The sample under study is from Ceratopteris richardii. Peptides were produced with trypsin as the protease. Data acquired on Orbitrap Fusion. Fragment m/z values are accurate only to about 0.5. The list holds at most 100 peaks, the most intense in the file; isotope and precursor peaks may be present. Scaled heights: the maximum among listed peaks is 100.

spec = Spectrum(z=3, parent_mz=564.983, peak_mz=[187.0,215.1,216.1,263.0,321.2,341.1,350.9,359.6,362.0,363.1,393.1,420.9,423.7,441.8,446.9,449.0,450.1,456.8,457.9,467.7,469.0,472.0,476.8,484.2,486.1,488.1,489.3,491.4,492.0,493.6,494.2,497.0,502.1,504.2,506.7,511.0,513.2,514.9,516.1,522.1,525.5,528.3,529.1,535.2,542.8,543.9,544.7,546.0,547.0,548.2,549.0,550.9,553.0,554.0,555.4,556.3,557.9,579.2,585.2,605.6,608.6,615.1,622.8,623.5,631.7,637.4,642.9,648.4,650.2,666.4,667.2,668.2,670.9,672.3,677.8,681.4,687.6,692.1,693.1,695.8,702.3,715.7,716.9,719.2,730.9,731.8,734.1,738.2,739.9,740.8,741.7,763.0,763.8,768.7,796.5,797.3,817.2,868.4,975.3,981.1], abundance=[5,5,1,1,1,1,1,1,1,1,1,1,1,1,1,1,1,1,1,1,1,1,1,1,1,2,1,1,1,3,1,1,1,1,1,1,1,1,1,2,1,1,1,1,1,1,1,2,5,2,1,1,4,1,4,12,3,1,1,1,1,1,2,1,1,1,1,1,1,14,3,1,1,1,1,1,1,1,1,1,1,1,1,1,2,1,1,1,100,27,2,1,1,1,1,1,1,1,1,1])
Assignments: y13++ = 739.9 | y12++ = 666.4 | a2 = 187.0 | b2 = 215.1 | y13+++ = 493.6 | y13-H2O++ = 730.9
Top candidate: TLFSIRPDIAFDVAK
Confidence: 90%
Chemical formula: C79H125N19O22
Backbone bonds with an ion: 2 of 14
Neutral mass: 1691.927 Da